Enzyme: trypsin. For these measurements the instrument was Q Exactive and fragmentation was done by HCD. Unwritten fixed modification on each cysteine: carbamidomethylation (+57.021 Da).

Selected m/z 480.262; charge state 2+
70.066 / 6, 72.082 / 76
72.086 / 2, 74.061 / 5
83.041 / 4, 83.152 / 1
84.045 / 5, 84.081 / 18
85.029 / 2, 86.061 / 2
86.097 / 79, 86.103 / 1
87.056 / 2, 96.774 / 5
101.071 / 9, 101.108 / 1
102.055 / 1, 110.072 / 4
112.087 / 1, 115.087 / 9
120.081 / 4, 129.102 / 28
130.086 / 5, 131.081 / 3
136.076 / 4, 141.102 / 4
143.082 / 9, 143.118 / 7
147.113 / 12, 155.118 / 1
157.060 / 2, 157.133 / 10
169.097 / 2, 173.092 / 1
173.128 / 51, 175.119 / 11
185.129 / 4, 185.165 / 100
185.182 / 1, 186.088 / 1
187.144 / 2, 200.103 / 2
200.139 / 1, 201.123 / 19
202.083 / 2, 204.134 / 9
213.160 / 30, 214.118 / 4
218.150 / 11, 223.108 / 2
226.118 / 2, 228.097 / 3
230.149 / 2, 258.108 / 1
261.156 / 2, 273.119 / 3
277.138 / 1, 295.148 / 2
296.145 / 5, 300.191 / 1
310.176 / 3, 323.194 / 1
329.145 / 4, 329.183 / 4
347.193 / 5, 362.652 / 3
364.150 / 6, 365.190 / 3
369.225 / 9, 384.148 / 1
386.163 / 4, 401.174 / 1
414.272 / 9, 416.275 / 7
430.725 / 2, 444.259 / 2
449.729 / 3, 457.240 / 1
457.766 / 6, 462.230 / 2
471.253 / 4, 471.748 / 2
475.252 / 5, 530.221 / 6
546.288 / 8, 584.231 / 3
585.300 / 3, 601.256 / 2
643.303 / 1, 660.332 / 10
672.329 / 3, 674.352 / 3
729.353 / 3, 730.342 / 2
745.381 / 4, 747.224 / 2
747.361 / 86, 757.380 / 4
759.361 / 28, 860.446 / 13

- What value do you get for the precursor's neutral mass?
  958.509 Da; that is (m/z − 1.00728) times 2.

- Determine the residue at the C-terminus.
  K (lysine).

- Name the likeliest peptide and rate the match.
  VLSNAQEAK
Reliability: 98%
Close rivals: nothing close

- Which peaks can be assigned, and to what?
  imm V at 72.082, imm E-H2O at 84.045, imm K-NH3 at 84.081, imm L/I at 86.097, imm N at 87.056, imm Q at 101.071, imm K at 101.108, imm E at 102.055, y1-H2O at 129.102, y1-NH3 at 130.086, y1 at 147.113, a2 at 185.165, internal-NA at 186.088, internal-AQ at 200.103, y2-H2O at 200.139, y2-NH3 at 201.123, internal-SN at 202.083, b2 at 213.160, y2 at 218.150, internal-QE at 258.108, internal-SNA at 273.119, b3 at 300.191, internal-AQE at 329.145, y3-H2O at 329.183, y3 at 347.193, y8^2+ at 430.725, y4-H2O at 457.240, p-H2O^2+ at 471.253, p-NH3^2+ at 471.748, y4 at 475.252, y5 at 546.288, y6-NH3 at 643.303, y6 at 660.332, y7-H2O at 729.353, y7-NH3 at 730.342, y7 at 747.361, y8 at 860.446

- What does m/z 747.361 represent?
  The peak at m/z 747.361 is assigned to y7, which represents the last 7 residues (SNAQEAK), charge 1+.

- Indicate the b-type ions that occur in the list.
  b2 and b3.